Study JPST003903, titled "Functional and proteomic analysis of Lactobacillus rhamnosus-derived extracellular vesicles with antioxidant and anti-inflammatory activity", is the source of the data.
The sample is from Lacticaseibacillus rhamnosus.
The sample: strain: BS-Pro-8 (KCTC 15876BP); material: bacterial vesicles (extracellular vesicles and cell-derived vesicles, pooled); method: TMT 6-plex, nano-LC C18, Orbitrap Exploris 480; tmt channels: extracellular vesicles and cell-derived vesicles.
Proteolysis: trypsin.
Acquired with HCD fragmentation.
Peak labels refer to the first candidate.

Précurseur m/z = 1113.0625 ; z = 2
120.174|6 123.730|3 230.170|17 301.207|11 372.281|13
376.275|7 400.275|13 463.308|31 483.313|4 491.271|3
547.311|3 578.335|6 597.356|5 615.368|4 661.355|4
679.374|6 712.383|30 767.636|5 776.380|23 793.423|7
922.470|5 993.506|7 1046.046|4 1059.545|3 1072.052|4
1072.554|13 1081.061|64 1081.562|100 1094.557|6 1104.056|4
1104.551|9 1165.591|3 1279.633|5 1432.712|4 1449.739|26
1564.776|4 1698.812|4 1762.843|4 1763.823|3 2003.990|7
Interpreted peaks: 1081.562: p-CH4SO^2 isotope, 1081.061: p-CH4SO^2, 463.308: y2, 712.383: b5-CH4SO, 1449.739: y12, 776.380: b5, 230.170: cleaved tag, 400.275: b2, 372.281: a2, 301.207: b1, 1104.551: p-NH3^2, 376.275: y1, 793.423: y5, 993.506: y7, 578.335: y3, 1094.557: y8, 1279.633: y10, 922.470: y6, 597.356: b4-CH4SO, 1564.776: y13, 1104.056: p-H2O^2, 661.355: b4, 1698.812: b15-CH4SO, 483.313: b3-CH4SO, 1165.591: y9, 547.311: b3
Shortlist:
- [TMT6plex]-AVM[Oxidation]NN[Deamidated]GINATAENTDSK[TMT6plex], 0.99
Molecular formula: C85[13C]8H155N23[15N]2O35S | Precursor error: +2.6 ppm | Share of listed intensity explained: 85% | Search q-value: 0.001 | Precursor neutral mass: 2224.110 Da | Order not fixed by the main ion series: G6-I7, N13-T14